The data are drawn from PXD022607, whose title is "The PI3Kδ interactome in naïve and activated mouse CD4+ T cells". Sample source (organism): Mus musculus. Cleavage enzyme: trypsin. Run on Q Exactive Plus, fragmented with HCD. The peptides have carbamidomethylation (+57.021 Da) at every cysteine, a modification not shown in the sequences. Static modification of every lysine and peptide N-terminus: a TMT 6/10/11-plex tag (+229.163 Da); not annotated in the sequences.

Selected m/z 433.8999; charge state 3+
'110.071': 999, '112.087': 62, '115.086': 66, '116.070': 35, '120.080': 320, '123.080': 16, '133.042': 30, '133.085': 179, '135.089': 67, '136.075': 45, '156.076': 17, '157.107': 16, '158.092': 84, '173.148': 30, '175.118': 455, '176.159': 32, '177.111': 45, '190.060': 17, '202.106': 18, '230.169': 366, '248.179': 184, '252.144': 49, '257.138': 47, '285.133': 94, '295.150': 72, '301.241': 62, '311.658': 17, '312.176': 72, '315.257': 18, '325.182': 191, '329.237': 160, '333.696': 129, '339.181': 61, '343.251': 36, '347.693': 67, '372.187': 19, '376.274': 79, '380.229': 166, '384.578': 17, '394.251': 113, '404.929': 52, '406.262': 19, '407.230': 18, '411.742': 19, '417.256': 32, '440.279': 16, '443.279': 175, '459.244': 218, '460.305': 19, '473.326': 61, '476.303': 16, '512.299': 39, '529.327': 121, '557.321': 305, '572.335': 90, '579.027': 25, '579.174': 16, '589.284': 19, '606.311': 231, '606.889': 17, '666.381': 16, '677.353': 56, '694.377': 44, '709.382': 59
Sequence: VNNHFFHR - 0.99
Mods: only the fixed ones | Formula: C57[13C]4H87N18[15N]O13 | Matched intensity: 66% | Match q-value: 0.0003 | Residues whose order the peaks leave open: none
Explained peaks: 110.071 is H immonium, 112.087 is R-NH3 immonium, 120.080 is F immonium, 157.107 is y1-H2O, 158.092 is y1-NH3, 175.118 is y1, 230.169 is whole tag, 257.138 is internal-HF-CO, 285.133 is internal-HF, 295.150 is y2-NH3, 301.241 is a1, 312.176 is y2, 329.237 is b1, 339.181 is b4-NH3++, 347.693 is b4++, 372.187 is y5++, 443.279 is b2, 459.244 is y3, 529.327 is a3, 557.321 is b3, 589.284 is y4-NH3, 606.311 is y4, 666.381 is a4, 677.353 is b4-NH3, 694.377 is b4